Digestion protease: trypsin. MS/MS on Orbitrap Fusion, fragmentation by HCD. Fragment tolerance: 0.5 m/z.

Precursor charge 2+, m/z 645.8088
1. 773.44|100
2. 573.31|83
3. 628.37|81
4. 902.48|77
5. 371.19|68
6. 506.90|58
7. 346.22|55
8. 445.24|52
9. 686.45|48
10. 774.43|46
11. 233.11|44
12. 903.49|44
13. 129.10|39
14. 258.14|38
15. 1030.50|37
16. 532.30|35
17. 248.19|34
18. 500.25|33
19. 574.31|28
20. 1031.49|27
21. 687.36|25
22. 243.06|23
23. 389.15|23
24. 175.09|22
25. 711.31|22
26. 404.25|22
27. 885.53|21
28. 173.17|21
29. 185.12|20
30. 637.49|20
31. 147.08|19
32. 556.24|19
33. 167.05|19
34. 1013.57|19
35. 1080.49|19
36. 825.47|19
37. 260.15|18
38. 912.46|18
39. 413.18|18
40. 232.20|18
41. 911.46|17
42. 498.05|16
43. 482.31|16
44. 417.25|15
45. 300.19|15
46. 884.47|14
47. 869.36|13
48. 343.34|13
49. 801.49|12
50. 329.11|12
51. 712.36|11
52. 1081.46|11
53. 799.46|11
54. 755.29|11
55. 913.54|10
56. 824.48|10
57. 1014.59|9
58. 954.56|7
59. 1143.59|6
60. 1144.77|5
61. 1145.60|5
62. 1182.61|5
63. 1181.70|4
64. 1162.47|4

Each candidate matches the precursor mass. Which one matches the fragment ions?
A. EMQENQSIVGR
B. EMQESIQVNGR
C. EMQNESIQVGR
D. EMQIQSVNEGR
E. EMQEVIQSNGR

Answer: B, EMQESIQVNGR.

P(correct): 99%
Identified fragments:
175.09: y1
232.20: y2
233.11: a2
243.06: b2-H2O
329.11: y3-NH3
346.22: y3
371.19: b3-H2O
389.15: b3
445.24: y4
500.25: b4-H2O
573.31: y5
574.31: y5 M+1
686.45: y6
687.36: y6 M+1
773.44: y7
774.43: y7 M+1
884.47: y8-H2O
902.48: y8
903.49: y8 M+1
1030.50: y9
1031.49: y9 M+1
1143.59: y10-H2O